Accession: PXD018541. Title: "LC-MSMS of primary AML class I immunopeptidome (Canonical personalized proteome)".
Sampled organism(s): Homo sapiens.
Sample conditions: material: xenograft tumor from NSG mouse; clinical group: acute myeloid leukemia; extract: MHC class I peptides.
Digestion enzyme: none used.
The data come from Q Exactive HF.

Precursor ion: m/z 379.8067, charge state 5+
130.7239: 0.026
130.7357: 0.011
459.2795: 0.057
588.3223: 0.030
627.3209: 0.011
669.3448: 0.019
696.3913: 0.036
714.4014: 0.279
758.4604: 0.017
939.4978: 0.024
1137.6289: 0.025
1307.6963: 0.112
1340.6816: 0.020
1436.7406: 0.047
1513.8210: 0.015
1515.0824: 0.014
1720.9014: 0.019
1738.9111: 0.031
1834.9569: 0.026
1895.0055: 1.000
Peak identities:
459.2795 → y3 +QRR
588.3223 → y4 +E
1340.6816 → y10
1738.9111 → y13 +RLE
1307.6963 → b10
1436.7406 → b11 +E
1720.9014 → b13 +QR
1895.0055 → precursor
Peptide call: RRLEQRQQPDEQRR, 90%
Chemical formula: C75H131N33O25 | Mass error: -1.2 ppm | Protein: Heterogeneous nuclear ribonucleoprotein L (HNRNPL, P14866) | Protein positions: 14-27 | Species: Homo sapiens | Residues whose order the peaks leave open: R2-E4, Q5-D10, Q12-R13